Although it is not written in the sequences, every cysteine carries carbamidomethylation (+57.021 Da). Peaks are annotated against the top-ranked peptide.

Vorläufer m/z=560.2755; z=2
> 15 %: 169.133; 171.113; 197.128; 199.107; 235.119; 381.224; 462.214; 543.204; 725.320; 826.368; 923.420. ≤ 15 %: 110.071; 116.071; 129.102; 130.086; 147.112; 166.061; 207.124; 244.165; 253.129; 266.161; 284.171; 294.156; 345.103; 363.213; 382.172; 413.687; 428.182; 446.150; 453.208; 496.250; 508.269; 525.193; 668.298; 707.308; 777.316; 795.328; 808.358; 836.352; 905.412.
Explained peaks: 147.112 is y1 +K | 284.171 is y2 +H | 381.224 is y3 +P | 496.250 is y4 +D | 668.298 is y6 +GD | 725.320 is y7 +G | 826.368 is y8 +T | 413.687 is y8²⁺ | 923.420 is y9 +P | 462.214 is y9²⁺ | 197.128 is b2 +PV | 129.102 is y1-H2O | 130.086 is y1-NH3 | 266.161 is y2-H2O | 363.213 is y3-H2O | 707.308 is y7-H2O | 808.358 is y8-H2O | 905.412 is y9-H2O | 453.208 is y9-H2O²⁺ | 169.133 is a2 | 171.113 is int(PT-CO) | 199.107 is int(PT) | 207.124 is int(PH-CO) | 235.119 is int(PH) | 345.103 is int(GGDD) | 543.204 is int(PTGGDD) | 110.071 is H immonium
What it could be:
1) PVPTGGDDPHK (very strong)
Modifications: none; Molecular formula: C48H74N14O17; Error: +0.7 ppm; Matched intensity: 89%; Cleavages seen: 8 of 10; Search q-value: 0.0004

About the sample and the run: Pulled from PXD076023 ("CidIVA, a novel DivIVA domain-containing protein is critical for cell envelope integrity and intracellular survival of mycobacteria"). The sample: organism: Mycobacterium smegmatis; material: cell lysate immunoprecipitate; treatment: anti-FLAG pull-down; time: 12 h growth. The digesting enzyme was trypsin. Instrument: orbitrap, HCD.